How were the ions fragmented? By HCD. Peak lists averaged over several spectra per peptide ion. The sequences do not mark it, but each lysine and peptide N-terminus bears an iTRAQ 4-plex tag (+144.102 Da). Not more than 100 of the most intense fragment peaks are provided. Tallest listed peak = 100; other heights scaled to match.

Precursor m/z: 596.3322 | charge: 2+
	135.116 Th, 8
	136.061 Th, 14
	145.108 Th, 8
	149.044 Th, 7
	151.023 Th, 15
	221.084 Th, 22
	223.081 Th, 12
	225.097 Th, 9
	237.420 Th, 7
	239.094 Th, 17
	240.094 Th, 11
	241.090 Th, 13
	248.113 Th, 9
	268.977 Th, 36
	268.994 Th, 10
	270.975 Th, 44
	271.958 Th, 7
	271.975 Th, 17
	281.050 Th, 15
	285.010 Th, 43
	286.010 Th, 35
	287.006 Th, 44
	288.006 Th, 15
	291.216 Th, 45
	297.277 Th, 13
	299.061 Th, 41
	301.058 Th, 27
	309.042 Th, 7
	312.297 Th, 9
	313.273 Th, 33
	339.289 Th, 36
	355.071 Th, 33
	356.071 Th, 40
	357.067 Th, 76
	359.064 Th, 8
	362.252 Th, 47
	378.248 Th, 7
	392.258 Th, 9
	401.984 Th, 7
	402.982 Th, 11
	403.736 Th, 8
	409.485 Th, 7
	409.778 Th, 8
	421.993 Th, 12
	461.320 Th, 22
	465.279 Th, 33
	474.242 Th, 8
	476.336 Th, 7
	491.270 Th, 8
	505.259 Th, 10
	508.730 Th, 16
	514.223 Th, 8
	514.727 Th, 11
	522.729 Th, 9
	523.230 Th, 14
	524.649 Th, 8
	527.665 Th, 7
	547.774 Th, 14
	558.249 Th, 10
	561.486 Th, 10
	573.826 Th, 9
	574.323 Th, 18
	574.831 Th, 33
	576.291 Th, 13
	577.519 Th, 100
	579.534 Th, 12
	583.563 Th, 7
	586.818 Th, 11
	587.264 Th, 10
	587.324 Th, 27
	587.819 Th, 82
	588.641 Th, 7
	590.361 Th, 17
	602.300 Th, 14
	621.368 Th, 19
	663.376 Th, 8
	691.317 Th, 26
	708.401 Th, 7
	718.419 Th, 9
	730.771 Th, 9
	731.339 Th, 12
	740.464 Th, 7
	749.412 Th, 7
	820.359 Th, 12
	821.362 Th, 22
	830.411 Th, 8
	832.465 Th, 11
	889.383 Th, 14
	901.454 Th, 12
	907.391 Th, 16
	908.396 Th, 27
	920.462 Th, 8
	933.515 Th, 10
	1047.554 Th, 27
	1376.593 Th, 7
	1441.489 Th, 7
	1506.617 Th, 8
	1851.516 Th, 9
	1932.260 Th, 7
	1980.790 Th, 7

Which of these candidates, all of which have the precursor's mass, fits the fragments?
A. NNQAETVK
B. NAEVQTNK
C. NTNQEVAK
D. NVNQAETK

Option C. b and y ion matches: 3 for A, 3 for B, 12 for C and 4 for D.

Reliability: confident, 99%
Assigned peaks:
* 145.108 = cleaved tag
* 291.216 = y1+
* 362.252 = y2+
* 461.320 = y3+
* 474.242 = b3+
* 587.324 = precursor-H2O++
* 587.819 = precursor-NH3++
* 590.361 = y4+
* 602.300 = b4+
* 718.419 = y5+
* 731.339 = b5+
* 830.411 = b6+
* 832.465 = y6+
* 901.454 = b7+
* 933.515 = y7+